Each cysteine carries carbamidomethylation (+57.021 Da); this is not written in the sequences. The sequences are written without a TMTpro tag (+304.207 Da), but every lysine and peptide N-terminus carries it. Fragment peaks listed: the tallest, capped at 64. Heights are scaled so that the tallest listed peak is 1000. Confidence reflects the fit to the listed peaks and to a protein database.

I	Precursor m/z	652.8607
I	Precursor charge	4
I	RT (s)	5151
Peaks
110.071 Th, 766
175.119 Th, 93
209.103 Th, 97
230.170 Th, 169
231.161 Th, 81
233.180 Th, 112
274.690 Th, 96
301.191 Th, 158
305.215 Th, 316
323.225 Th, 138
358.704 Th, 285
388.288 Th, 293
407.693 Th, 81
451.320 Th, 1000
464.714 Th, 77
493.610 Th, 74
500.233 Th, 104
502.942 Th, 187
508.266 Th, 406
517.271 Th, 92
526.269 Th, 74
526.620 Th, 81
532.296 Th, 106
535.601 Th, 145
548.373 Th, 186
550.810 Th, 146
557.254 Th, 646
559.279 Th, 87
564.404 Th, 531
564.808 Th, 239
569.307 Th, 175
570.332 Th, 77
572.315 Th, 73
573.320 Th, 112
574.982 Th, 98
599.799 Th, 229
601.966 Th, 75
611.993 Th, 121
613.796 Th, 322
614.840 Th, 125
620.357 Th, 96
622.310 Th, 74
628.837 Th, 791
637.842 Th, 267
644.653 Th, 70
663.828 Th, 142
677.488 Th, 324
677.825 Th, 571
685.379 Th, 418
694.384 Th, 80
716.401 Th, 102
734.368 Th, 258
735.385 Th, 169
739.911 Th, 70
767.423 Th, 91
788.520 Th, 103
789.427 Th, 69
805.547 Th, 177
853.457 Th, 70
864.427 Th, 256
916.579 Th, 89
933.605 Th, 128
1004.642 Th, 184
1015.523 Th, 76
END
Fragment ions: 110.071 Imm-H | 209.103 internal HA | 231.161 b(1)^2 | 301.191 b(3)-H3PO4^2 | 305.215 cleaved tag | 358.704 b(4)-H3PO4^2 | 407.693 b(4)^2 | 451.320 y(1) | 464.714 b(6)^2 | 500.233 b(7)^2 | 508.266 b(8)-H3PO4^2 | 535.601 b(12)^3 | 557.254 b(8)^2 | 559.279 b(13)^3 | 564.404 y(2) | 564.808 b(9)-H3PO4^2 | 601.966 b(14)^3 | 613.796 b(9)^2 | 628.837 b(10)-H3PO4^2 | 644.653 b(15)^3 | 677.488 y(3) | 677.825 b(10)^2 | 685.379 b(11)-H3PO4^2 | 716.401 b(4)-H3PO4 | 734.368 b(11)^2 | 788.520 y(4)-NH3 | 789.427 b(13)-H3PO4^2 | 805.547 y(4) | 853.457 b(14)-H3PO4^2 | 916.579 y(5)-NH3 | 933.605 y(5) | 1004.642 y(6) | 1015.523 b(8)-H3PO4
Top candidate: RAS[Phospho]DGGANIQLHAQQLLK
How sure: 0.99
Intensity explained: 68% | Backbone bonds with an ion: 14 of 17 | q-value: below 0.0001 | Protein: Serine/threonine-protein kinase SIK3 (SIK3, Q9Y2K2) | Location: 549-566 | Species: Homo sapiens | Observed mass: 2607.414 Da | Order not fixed by the main ion series: A2-D4

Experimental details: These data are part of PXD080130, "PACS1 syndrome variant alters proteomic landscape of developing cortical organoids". Sample organism: Homo sapiens. Sample details: material: cortical organoids. Digestion: trypsin. The instrument in this experiment was Orbitrap Fusion Lumos; ions were fragmented by HCD.